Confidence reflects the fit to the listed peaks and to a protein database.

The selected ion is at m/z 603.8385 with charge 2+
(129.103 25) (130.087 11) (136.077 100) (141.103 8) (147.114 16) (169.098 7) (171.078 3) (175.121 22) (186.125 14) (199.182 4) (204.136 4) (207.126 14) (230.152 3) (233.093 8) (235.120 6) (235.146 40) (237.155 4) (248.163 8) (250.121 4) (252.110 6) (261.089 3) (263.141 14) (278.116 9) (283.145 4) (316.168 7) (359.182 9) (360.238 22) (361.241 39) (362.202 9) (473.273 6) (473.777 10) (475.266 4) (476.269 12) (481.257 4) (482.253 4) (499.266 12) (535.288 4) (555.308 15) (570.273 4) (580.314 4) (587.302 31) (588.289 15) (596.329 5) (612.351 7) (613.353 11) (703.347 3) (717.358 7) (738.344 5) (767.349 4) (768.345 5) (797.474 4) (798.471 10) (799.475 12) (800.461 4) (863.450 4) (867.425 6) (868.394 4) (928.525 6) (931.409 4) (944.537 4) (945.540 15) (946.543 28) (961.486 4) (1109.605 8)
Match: VYFK(cam)IHNTK
Confidence: strong
Chemical formula: C57H87N15O14
Bonds covered: 7 of 8
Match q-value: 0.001
Measured neutral mass: 1205.662 Da
Annotated peaks: 129.103: y1-H2O, 130.087: y1-NH3, 136.077: Y immonium, 147.114: y1, 230.152: y2-H2O, 235.146: a2, 248.163: y2, 263.141: b2, 362.202: y3, 481.257: y4-H2O, 499.266: y4, 612.351: y5, 797.474: y6, 944.537: y7

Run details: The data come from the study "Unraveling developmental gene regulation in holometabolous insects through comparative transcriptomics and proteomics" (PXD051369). The sample comes from Bombyx mori. The sample: material: whole animal; time: egg, freshly laid (white); stage: egg. Digestion protease: trypsin. Instrument: Orbitrap Exploris 480 (fragmentation by HCD).